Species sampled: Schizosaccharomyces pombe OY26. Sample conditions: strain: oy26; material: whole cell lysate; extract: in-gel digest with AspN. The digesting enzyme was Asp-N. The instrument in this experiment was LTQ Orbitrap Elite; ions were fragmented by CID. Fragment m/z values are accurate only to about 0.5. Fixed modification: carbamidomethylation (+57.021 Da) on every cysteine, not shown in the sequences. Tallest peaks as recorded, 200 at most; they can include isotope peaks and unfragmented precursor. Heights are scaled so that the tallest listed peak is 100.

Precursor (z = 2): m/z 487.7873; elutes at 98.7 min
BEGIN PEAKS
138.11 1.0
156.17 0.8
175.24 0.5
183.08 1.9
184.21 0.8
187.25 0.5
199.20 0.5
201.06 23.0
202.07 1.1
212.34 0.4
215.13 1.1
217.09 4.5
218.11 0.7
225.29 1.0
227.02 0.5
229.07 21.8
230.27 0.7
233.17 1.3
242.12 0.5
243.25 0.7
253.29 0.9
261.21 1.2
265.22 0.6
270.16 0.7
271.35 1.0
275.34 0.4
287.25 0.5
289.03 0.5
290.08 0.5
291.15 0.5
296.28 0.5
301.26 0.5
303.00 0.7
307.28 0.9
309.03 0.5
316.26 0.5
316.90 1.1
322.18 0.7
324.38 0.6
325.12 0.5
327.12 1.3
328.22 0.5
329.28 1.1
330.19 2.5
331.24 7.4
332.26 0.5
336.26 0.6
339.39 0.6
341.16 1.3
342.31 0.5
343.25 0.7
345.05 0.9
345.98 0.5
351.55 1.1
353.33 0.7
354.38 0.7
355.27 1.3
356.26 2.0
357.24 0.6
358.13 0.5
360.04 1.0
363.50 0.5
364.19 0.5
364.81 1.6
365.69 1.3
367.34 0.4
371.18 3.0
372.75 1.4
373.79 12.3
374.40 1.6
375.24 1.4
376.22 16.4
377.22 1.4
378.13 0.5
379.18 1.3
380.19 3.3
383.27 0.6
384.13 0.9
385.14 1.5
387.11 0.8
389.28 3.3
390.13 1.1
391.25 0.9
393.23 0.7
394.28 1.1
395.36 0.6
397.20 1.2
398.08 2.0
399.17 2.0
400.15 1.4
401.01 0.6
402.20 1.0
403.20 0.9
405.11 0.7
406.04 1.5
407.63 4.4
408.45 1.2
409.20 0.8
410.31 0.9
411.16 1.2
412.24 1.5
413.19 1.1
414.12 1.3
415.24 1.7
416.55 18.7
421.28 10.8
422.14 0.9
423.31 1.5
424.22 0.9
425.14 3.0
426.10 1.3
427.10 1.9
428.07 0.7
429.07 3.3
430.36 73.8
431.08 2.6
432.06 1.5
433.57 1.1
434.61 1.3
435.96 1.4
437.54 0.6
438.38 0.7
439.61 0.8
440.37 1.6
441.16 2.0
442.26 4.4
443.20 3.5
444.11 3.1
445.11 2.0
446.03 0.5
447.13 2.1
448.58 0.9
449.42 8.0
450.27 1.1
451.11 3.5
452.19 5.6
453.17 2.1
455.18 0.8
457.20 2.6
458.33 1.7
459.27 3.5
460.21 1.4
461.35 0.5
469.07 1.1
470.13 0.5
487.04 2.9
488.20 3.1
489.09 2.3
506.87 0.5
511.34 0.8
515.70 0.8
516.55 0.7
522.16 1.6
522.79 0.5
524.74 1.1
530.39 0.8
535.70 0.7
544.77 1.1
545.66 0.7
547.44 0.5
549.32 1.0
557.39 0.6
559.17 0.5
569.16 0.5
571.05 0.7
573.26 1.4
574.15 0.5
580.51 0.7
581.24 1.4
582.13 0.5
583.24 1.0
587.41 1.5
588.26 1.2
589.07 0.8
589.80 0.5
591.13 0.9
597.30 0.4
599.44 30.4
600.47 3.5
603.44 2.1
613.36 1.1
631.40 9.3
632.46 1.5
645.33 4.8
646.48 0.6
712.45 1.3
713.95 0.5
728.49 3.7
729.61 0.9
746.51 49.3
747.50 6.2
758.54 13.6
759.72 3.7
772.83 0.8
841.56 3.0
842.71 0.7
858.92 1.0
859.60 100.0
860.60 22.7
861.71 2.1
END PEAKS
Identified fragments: y2+ +TP (217.09) | y3+ +I (330.19) | y5+ +IR (599.44) | y6+ +F (746.51) | y6++ (373.79) | y7+ +L (859.60) | b2+ +DL (229.07) | b3+ +F (376.22) | b5+ +IR (645.33) | b6+ +I (758.54) | y6-H2O+ (728.49) | a2+ (201.06) | y7-H2O++ or b7-H2O++ (421.28) | y7++ or b7++ (430.36) | b3+ isotope (377.22) | y5+ isotope (600.47) | b5+ isotope (646.48) | y6-H2O+ isotope (729.61) | y6+ isotope (747.50) | b6+ isotope (759.72) | y7+ isotope (860.60)
Putative peptide: DLFIRITP, probability 75% / LDFIRITP, probability 25%
The peaks leave doubt about the order of one residue pair.